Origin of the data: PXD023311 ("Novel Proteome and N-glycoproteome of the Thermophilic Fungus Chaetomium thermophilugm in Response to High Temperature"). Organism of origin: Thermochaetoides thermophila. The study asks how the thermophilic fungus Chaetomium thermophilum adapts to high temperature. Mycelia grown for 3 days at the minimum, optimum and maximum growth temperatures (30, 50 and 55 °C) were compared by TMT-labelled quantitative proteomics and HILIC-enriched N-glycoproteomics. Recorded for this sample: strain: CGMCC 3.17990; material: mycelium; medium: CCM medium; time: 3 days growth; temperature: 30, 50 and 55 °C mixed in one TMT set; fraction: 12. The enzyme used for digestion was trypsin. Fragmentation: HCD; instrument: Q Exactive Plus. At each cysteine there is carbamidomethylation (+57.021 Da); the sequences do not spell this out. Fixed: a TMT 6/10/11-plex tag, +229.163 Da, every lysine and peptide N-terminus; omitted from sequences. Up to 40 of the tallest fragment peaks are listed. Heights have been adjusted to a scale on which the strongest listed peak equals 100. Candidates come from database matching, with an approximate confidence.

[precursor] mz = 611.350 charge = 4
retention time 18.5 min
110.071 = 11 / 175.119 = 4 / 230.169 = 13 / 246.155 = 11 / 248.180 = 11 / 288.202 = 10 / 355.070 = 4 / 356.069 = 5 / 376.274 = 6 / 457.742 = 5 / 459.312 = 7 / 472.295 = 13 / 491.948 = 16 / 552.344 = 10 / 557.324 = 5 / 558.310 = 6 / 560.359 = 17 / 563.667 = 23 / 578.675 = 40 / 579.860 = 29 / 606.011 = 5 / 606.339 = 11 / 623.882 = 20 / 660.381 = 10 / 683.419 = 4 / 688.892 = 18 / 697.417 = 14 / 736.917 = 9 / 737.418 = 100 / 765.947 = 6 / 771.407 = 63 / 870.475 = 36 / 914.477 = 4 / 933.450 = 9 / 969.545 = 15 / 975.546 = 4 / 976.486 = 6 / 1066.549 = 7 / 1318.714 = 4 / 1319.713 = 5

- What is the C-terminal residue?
  Lysine, i.e. K.

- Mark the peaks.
  376.274 y1; 560.359 y3; 459.312 y4++; 552.344 y6++; 660.381 y8++; 688.892 y9++; 737.418 y10++; 491.948 y10+++; 472.295 b2; 771.407 b5; 870.475 b6; 969.545 b7; 230.169 tag ion

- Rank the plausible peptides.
  ELPSDVVPGSEGEKPSK
P(correct): 90%

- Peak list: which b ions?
  b2, b5, b6 and b7.